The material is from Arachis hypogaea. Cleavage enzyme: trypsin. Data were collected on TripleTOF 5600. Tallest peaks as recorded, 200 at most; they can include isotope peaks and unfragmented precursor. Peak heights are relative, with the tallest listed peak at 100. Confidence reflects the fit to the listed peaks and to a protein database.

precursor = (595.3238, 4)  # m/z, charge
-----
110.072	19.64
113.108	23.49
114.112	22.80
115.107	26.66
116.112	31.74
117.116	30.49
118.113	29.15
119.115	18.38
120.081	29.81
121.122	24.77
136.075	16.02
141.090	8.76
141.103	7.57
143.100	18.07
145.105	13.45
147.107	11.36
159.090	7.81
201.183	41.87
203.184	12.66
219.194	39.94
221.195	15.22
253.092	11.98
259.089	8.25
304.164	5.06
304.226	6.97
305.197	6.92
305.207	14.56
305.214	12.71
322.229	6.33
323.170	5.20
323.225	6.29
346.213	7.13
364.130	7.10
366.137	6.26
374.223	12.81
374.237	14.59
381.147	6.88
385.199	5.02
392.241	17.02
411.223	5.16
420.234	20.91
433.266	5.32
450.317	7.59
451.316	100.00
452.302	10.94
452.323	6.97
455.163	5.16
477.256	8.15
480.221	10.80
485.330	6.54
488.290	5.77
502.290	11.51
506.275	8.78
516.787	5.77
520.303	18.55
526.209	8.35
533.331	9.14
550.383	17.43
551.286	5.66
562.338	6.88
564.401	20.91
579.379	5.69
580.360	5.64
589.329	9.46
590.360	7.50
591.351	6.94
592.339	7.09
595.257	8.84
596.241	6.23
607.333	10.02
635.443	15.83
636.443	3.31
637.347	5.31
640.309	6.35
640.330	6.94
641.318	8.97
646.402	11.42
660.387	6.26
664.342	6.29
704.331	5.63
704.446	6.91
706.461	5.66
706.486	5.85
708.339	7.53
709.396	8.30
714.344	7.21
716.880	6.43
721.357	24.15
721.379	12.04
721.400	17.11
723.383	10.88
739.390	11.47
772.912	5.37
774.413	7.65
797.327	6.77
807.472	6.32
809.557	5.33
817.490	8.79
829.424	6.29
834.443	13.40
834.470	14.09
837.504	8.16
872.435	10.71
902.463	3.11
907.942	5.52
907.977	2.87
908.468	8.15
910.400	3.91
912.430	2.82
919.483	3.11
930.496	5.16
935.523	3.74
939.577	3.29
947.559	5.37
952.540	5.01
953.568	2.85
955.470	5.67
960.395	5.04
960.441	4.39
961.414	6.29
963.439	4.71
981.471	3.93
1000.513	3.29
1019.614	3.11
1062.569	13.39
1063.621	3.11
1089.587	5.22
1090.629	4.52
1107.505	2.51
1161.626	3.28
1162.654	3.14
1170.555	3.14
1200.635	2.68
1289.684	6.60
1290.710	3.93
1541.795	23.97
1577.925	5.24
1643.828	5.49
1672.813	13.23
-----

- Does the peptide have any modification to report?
  Yes - an iTRAQ 8-plex tag on the N-terminus and an iTRAQ 8-plex tag on K17.

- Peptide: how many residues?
  Residues: 17.

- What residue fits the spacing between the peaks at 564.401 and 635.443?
  The difference is 71.042, which corresponds to alanine (A), residue mass 71.037.

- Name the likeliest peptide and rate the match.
  [+304.2054]-SQSGGLLDVQHDMAALK[+304.2054] - 0.99

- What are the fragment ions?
  110.072 is imm. H; 113.108 is reporter ion; 114.112 is reporter ion; 115.107 is reporter ion; 116.112 is reporter ion; 117.116 is reporter ion; 118.113 is reporter ion; 119.115 is reporter ion; 121.122 is reporter ion; 305.214 is whole tag; 392.241 is b1; 451.316 is y1; 452.323 is y1 M+1; 480.221 is internal DVQH; 502.290 is b2-H2O; 520.303 is b2; 564.401 is y2; 589.329 is b3-H2O; 607.333 is b3; 635.443 is y3; 636.443 is y3 M+1; 664.342 is b4; 706.486 is y4; 721.379 is b5; 772.912 is y11(2+); 834.470 is b6; 837.504 is y5; 872.435 is b14(2+); 907.942 is b15(2+); 935.523 is y6-NH3; 947.559 is b7; 952.540 is y6; 955.470 is b16-H2O(2+); 1062.569 is b8; 1089.587 is y7; 1161.626 is b9; 1200.635 is y8-NH3; 1289.684 is b10; 1541.795 is b12; 1672.813 is b13